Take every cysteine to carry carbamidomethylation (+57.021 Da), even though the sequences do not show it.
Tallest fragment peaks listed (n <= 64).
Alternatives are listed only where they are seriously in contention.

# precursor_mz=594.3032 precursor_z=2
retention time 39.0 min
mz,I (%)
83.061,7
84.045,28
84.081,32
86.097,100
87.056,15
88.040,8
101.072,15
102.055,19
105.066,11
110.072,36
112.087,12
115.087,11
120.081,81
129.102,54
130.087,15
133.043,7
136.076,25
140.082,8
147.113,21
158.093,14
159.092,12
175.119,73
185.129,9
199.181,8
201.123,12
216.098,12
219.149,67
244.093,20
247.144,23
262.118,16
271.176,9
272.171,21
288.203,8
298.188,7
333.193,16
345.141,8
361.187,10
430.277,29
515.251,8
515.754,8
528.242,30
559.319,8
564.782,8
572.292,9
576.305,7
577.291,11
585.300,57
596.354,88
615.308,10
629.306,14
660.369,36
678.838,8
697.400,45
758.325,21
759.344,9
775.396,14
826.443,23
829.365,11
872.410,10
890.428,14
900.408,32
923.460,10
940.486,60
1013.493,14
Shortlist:
  [Formyl]-LRDDTEAAIR (fair, 70%)
Observed mass: 1186.592 Da
Fragment assignments: 84.045 -> Imm-E-H2O, 86.097 -> Imm-L/I, 88.040 -> Imm-D, 102.055 -> Imm-E, 112.087 -> Imm-R-NH3, 158.093 -> y1-NH3, 175.119 -> y1, 271.176 -> y2-NH3, 288.203 -> y2, 298.188 -> b2, 430.277 -> y4, 515.251 -> y9-NH3^2, 515.754 -> y9-NH3^2 isotope, 528.242 -> b4, 559.319 -> y5, 585.300 -> prec-H2O^2, 660.369 -> y6, 758.325 -> b6, 775.396 -> y7, 829.365 -> b7, 872.410 -> y8-H2O, 890.428 -> y8, 900.408 -> b8, 1013.493 -> b9

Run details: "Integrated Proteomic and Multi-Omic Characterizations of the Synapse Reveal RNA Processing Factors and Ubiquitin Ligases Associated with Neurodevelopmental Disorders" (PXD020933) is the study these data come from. The study's record names Homo sapiens and Mus musculus. Conditions of this sample: strain: hiPSC-derived induced neurons; material: induced neurons; time: 3 weeks; extract: postsynaptic density fraction. Digestion of the proteins employed trypsin. MS2 spectra: HCD, acquired on Q Exactive.